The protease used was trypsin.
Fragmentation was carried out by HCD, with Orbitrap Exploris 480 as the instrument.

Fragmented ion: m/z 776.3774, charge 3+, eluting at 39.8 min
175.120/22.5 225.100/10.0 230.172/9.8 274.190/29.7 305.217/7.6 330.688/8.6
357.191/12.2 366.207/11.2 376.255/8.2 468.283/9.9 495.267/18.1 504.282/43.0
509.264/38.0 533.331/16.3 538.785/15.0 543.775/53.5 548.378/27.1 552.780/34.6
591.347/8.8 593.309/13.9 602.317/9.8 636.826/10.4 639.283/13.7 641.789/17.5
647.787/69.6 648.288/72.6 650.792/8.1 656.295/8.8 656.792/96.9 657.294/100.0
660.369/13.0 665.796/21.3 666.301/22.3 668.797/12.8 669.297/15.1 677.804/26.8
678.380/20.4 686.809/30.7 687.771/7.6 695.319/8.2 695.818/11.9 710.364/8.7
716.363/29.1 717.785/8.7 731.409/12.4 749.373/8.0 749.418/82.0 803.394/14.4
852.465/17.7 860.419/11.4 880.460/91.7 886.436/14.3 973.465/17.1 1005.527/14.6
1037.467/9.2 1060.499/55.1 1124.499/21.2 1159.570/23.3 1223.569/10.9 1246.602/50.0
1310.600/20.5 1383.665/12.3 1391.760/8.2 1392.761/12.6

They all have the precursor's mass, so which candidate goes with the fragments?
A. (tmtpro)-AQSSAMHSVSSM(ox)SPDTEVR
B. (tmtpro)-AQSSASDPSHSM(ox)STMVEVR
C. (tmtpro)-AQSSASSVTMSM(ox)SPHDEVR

Candidate A: (tmtpro)-AQSSAMHSVSSM(ox)SPDTEVR. Tally of matched b and y ions: 17 for A, 6 for B and 6 for C.

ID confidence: near certain
Fragment assignments: y1 at 175.120, y2 at 274.190, y4 at 504.282, y6 at 716.363, y7 at 803.394, y9 at 1037.467, y10 at 1124.499, y11 at 1223.569, y12 at 1310.600, b1 at 376.255, b3 at 591.347, b4 at 678.380, b5 at 749.418, b6 at 880.460, b7^2 at 509.264, b8^2 at 552.780, b9^2 at 602.317, y8-CH4SO at 886.436, y9-CH4SO at 973.465, y10-CH4SO at 1060.499, y11-CH4SO at 1159.570, y12-CH4SO at 1246.602, y13-CH4SO at 1383.665, b4-H2O at 660.369, b5-H2O at 731.409, b8-H2O^2 at 543.775, b9-H2O^2 at 593.309, b10-H2O^2 at 636.826, a6 at 852.465, cleaved tag at 305.217